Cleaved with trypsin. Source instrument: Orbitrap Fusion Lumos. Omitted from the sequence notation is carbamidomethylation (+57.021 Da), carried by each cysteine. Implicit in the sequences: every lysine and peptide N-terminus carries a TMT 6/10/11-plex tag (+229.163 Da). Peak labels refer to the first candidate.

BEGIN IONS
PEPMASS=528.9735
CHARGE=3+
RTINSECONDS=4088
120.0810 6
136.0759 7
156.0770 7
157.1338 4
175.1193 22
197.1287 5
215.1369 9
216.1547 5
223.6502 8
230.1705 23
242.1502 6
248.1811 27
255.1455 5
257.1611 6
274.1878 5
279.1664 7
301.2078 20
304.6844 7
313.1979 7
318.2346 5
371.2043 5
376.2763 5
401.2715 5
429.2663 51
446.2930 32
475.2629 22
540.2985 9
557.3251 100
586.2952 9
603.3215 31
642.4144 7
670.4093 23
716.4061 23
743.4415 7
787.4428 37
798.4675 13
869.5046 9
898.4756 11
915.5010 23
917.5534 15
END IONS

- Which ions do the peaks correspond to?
  175.12 is y1, 274.19 is y2, 475.26 is y4, 603.32 is y5, 716.41 is y6, 787.44 is y7, 915.50 is y8, 301.21 is b1, 429.27 is b2, 557.33 is b3, 670.41 is b4, 798.47 is b5, 869.50 is b6, 257.16 is y2-NH3, 371.20 is y3-NH3, 586.30 is y5-NH3, 898.48 is y8-NH3, 540.30 is b3-NH3, 401.27 is a2, 642.41 is a4, 242.15 is int QI, 230.17 is whole tag

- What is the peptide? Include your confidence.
  - AQQIQALQSNVR 0.99

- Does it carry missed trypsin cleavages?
  No missed sites.

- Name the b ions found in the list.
  b1, b2, b3, b4, b5 and b6.

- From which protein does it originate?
  Fibrinogen alpha chain (Fga, E9PV24), residues 150 to 161.

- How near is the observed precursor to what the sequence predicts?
  The mass error is +2.5 ppm, as the calculated m/z is 528.9722.